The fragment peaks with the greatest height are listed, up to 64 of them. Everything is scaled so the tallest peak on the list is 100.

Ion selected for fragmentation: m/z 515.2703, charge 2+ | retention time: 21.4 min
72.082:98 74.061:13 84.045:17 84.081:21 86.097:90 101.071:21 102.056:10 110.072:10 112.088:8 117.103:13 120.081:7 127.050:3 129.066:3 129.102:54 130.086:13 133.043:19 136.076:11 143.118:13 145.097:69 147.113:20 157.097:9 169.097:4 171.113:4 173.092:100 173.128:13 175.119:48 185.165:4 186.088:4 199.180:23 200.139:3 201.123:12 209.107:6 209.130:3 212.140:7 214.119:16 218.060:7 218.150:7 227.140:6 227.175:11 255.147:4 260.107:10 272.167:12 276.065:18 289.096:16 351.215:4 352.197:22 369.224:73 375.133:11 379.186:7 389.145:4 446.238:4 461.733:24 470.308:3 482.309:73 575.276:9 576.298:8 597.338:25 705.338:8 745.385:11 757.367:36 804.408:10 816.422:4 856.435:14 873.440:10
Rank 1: TAVC(+57.02)DIPPR selected as M+1 90%
Chemical formula: C43H73N13O14S
Calculated monoisotopic mass: 1027.5121 Da
Measured neutral mass: 1028.526 Da (M+1 peak)
Stretches of unproven order: T1-A2
Ion assignments:
imm. V 72.082
a1 74.061
imm. L/I 86.097
imm. R-NH3 112.088
imm. C(cam) 133.043
internal-AV-CO 143.118
a2 145.097
internal-AV 171.113
b2 173.092
y1 175.119
y2-NH3 255.147
internal-VC(+57.02) 260.107
internal-C(+57.02)D 276.065
y3-H2O 351.215
y3-NH3 352.197
y3 369.224
internal-VC(+57.02)D 375.133
y6^2 379.186
y4 482.309
y5 597.338
y7 856.435
Probable second peptide in the scan: GVGAGIEAAER (2+), giving b2 157.097, b3 214.119, y4 446.238, y5 575.276, y7 745.385, y8 816.422, y9 873.440

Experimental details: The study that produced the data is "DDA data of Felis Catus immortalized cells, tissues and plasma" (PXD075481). Biological source: Felis catus. Sample details: material: brain tissue; health: healthy. Digestion: trypsin. Instrument: Q Exactive HF; fragmentation: HCD.